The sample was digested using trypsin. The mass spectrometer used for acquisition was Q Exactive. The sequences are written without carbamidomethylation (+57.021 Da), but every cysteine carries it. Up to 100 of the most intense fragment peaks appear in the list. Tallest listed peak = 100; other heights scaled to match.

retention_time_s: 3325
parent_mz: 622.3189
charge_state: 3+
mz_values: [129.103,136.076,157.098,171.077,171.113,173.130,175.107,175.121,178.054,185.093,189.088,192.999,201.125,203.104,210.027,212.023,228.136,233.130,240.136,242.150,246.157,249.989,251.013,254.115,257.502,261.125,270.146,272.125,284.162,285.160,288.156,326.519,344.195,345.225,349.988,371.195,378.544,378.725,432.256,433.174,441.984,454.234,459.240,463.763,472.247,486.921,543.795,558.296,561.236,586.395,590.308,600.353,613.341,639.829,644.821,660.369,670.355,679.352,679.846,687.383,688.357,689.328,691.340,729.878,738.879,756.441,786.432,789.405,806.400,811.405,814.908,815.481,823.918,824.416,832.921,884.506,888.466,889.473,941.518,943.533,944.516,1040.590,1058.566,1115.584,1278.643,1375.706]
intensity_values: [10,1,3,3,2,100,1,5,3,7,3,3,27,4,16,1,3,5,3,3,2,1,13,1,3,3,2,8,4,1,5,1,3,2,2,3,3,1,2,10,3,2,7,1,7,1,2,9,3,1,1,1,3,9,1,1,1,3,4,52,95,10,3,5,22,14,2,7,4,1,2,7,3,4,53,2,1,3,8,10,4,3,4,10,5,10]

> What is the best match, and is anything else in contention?
TVSTTPYGDQKPGTSGLR (99%)

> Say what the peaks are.
a2 (173.13); y13 2+ (688.36); y16 2+ (832.92); y7 (687.38); b2 (201.13); y14 2+ (738.88); y11 (1115.58); y13 (1375.71); int(PYGD) (433.17); y9 (943.53); int(PYGDQK) (689.33); y12 2+ (639.83); y11 2+ (558.30); y8 (815.48); b5-H2O (472.25); y15 2+ (789.41); int(TT-H2O) (185.09); y12 (1278.64); y14-H2O 2+ (729.88); int(PY-CO) (233.13); b3 (288.16); y1 (175.12); y13-NH3 2+ (679.85); y16-NH3 2+ (824.42); y10 (1058.57); int(TT) (203.10); int(ST-H2O) (171.08); y13-H2O 2+ (679.35); y16-H2O 2+ (823.92); int(PY) (261.13); int(ST) (189.09); int(PYGDQ) (561.24); b4-H2O (371.20); y7 2+ (344.20); int(GL) (171.11); y3 (345.23); b3-H2O (270.15); y4 (432.26); int(TT-CO) (175.11); y9-NH3 2+ (463.76); y7-NH3 (670.36); immonium Y (136.08)

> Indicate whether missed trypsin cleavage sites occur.
No missed cleavages.

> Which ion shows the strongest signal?
The peak at m/z 173.130 is a2: the first 2 residues (TV), charge 1+, minus CO.